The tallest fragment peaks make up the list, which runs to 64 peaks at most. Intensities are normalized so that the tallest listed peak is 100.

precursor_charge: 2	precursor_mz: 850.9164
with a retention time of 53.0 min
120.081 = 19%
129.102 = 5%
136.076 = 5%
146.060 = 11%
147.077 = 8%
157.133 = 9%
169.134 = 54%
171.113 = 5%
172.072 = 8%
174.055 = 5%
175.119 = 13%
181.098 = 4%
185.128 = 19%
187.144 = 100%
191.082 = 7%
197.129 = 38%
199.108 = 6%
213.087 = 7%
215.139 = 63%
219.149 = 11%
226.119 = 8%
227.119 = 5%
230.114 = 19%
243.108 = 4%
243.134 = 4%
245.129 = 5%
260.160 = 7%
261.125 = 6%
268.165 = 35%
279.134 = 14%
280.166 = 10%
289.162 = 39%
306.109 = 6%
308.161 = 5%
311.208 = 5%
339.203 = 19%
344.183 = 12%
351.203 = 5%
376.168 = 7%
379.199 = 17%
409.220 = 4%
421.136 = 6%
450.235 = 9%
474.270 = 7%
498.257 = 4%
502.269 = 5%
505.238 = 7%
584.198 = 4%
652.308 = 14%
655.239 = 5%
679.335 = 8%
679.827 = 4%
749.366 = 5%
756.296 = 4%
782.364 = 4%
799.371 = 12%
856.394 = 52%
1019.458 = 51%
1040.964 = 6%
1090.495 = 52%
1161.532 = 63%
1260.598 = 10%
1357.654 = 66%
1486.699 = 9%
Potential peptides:
  TLEPVAAYGFFTDNR	firm, 99%
PTMs: none
Error: -1.4 ppm
Backbone bonds with an ion: 12 of 14
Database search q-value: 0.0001
Order taken from the database: T1-L2, T12-D13
Peak identities:
120.081 = 19% immonium F
129.102 = 5% unknown
136.076 = 5% immonium Y
146.060 = 11% unknown
147.077 = 8% unknown
157.133 = 9% unknown
169.134 = 54% unknown
171.113 = 5% internal-VA
172.072 = 8% unknown
174.055 = 5% unknown
175.119 = 13% y1
181.098 = 4% unknown
185.128 = 19% unknown
187.144 = 100% a2
191.082 = 7% unknown
197.129 = 38% b2-18
199.108 = 6% unknown
213.087 = 7% unknown
215.139 = 63% b2
219.149 = 11% unknown
226.119 = 8% unknown
227.119 = 5% unknown
230.114 = 19% unknown
243.108 = 4% unknown
243.134 = 4% internal-LE
245.129 = 5% unknown
260.160 = 7% unknown
261.125 = 6% unknown
268.165 = 35% internal-PVA
279.134 = 14% unknown
280.166 = 10% unknown
289.162 = 39% y2
306.109 = 6% unknown
308.161 = 5% unknown
311.208 = 5% unknown
339.203 = 19% internal-PVAA
344.183 = 12% b3
351.203 = 5% unknown
376.168 = 7% unknown
379.199 = 17% unknown
409.220 = 4% unknown
421.136 = 6% unknown
450.235 = 9% unknown
474.270 = 7% unknown
498.257 = 4% unknown
502.269 = 5% internal-PVAAY
505.238 = 7% y4
584.198 = 4% unknown
652.308 = 14% y5
655.239 = 5% unknown
679.335 = 8% y12^2
679.827 = 4% unknown
749.366 = 5% unknown
756.296 = 4% unknown
782.364 = 4% unknown
799.371 = 12% y6
856.394 = 52% y7
1019.458 = 51% y8
1040.964 = 6% unknown
1090.495 = 52% y9
1161.532 = 63% y10
1260.598 = 10% y11
1357.654 = 66% y12
1486.699 = 9% y13

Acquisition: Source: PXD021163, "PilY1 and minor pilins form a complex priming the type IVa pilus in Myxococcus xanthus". The sample analysed here came from Myxococcus xanthus DK 1622. The sample: strain: DK1622 derivative. Peptides were produced with trypsin as the protease. MS/MS acquired on Q Exactive.